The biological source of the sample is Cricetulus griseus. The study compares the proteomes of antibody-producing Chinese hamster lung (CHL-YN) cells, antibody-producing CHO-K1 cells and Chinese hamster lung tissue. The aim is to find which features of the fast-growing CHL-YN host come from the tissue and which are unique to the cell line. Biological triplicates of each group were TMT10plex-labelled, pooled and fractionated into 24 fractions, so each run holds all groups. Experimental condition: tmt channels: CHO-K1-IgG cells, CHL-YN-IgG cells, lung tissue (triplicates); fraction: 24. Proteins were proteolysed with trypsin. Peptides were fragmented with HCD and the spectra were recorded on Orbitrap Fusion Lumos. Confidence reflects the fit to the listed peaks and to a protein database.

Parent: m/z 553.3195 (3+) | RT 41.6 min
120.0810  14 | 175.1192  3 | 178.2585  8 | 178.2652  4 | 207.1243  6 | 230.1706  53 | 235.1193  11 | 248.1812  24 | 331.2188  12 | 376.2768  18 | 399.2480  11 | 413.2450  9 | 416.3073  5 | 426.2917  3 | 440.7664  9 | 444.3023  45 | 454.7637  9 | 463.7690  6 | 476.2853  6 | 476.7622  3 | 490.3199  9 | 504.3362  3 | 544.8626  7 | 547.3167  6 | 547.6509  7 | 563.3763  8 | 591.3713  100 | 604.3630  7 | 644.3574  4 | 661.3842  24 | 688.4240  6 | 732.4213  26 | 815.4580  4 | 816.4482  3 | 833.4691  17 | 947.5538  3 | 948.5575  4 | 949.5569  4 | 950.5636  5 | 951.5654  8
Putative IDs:
  [TMT6plex]-TIFPHTAGNNK[TMT6plex] (confidence 99%)
Mods: a TMT 6/10/11-plex tag on the N-terminus and a TMT 6/10/11-plex tag on K11
Mass error: +0.8 ppm
Matched intensity: 81%
Backbone bonds with an ion: 10 of 10
Annotation:
* 120.0810 = immonium F
* 207.1243 = int. PH-CO
* 230.1706 = tag ion
* 235.1193 = int. PH
* 331.2188 = b1
* 376.2768 = y1
* 413.2450 = b5++
* 416.3073 = a2
* 426.2917 = b2-H2O
* 444.3023 = b2
* 454.7637 = b6-H2O++
* 463.7690 = b6++
* 476.7622 = y7-H2O++
* 490.3199 = y2
* 547.3167 = prec-H2O+++
* 547.6509 = prec-H2O+++ isotope
* 563.3763 = a3
* 591.3713 = b3
* 604.3630 = y3
* 644.3574 = y4-NH3
* 661.3842 = y4
* 688.4240 = b4
* 732.4213 = y5
* 815.4580 = y6-H2O
* 816.4482 = y6-NH3
* 833.4691 = y6